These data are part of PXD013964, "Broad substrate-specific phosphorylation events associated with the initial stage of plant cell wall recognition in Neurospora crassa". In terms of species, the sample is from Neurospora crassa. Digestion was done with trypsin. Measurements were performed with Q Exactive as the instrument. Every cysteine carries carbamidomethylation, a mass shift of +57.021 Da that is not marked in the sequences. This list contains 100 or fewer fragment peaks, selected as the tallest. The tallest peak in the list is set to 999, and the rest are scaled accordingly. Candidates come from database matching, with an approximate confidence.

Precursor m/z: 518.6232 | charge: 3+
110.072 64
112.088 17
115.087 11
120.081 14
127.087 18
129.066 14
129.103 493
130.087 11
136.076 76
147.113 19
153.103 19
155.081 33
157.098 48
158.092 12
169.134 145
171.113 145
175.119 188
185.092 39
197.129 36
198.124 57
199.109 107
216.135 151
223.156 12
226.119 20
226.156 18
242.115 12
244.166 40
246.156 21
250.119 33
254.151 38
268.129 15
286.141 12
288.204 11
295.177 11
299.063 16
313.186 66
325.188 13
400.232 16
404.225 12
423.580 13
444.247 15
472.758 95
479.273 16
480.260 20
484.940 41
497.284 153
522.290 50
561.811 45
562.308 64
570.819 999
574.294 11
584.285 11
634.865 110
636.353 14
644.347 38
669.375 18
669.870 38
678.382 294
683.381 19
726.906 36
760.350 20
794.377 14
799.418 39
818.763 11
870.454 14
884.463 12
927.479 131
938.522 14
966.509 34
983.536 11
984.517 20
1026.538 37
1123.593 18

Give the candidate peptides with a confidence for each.
TPSKPVGAYRPPGAR, 99%

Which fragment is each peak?
112.09 = imm(R-NH3), 127.09 = int PG-CO, 129.07 = int GA, 129.10 = int VG-CO, 136.08 = imm(Y), 155.08 = int PG, 157.10 = int VG, 158.09 = y1-NH3, 169.13 = int PV-CO, 171.11 = a2, 175.12 = y1, 185.09 = int PS, 197.13 = int PV, 198.12 = int SK-H2O, 199.11 = b2, 216.14 = int SK, 226.12 = int PGA, 226.16 = int KP, 246.16 = y2, 254.15 = int PVG, 268.13 = b3-H2O, 286.14 = b3, 295.18 = int PSK-H2O, 313.19 = int PSK, 325.19 = b7-H2O++, 400.23 = y4, 423.58 = y12+++, 444.25 = y8++, 472.76 = y9++, 480.26 = y5-NH3, 484.94 = y14+++, 497.28 = y5, 522.29 = y10++, 562.31 = y11-NH3++, 570.82 = y11++, 634.87 = y12++, 636.35 = y6-NH3, 669.38 = y13-H2O++, 669.87 = y13-NH3++, 678.38 = y13++, 726.91 = y14++, 799.42 = y7-NH3, 870.45 = y8-NH3, 927.48 = y9-NH3, 1123.59 = y11-NH3